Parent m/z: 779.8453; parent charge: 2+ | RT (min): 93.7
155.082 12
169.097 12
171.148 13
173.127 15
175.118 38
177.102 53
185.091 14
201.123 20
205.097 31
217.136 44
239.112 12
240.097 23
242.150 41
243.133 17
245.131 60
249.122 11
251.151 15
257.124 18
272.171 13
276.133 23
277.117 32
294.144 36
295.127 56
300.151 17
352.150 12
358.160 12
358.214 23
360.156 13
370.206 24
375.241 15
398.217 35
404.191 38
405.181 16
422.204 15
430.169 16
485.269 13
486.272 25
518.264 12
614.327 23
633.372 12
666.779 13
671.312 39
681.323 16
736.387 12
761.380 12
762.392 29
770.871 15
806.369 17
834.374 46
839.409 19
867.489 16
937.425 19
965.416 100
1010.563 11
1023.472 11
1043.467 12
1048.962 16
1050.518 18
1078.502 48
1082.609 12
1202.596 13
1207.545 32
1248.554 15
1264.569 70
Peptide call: IQYHEYMLEGFE (0.99)
Modifications: none; Monoisotopic mass: 1557.6810 Da; Precursor error: -3.2 ppm; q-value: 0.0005; Peptide ends: one end was not made by the enzyme; Residues whose order the peaks leave open: I1-Q2, Y3-E5, F11-E12
Interpreted peaks:
965.416  b7
1264.569  b10
295.127  y2
1078.502  b8
834.374  b6
242.150  b2
671.312  b5
1207.545  b9
277.117  y2-H2O
937.425  a7
430.169  int YHE
352.150  y3

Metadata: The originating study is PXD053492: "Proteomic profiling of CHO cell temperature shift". Source organism: Cricetulus griseus. Experimental condition: strain: CHO-K1 (monoclonal antibody producing); material: cells; medium: SFM-II; treatment: temperature shift to 31 °C. Proteolysis was carried out with trypsin. The measurements used Orbitrap Eclipse as the mass spectrometer and HCD for fragmentation.